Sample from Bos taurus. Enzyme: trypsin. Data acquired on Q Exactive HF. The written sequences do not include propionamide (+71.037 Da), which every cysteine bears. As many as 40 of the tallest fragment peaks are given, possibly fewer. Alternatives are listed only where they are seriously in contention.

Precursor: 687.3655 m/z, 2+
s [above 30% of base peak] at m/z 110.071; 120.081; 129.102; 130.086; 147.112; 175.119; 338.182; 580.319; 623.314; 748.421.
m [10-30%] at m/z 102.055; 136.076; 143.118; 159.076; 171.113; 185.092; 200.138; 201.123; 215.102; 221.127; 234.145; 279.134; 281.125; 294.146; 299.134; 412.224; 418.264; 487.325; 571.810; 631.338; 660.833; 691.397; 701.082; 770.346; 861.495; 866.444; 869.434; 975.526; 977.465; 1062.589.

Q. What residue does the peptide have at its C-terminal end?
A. Lysine, K.

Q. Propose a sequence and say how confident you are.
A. [Acetyl]-ATPSNLGSSVLASK (prob. 99%)

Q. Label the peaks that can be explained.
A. y1-H2O at 129.102, y1-NH3 at 130.086, y1 at 147.112, b2 at 215.102, y2 at 234.145, PSN-H2O internal at 281.125, b3-H2O at 294.146, PSN internal at 299.134, y4 at 418.264, y12-NH3++ at 571.810, y12++ at 580.319, y7 at 691.397, y8 at 748.421, y9 at 861.495

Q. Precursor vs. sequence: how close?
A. The mass error is -2.4 ppm, as the calculated m/z is 687.3672.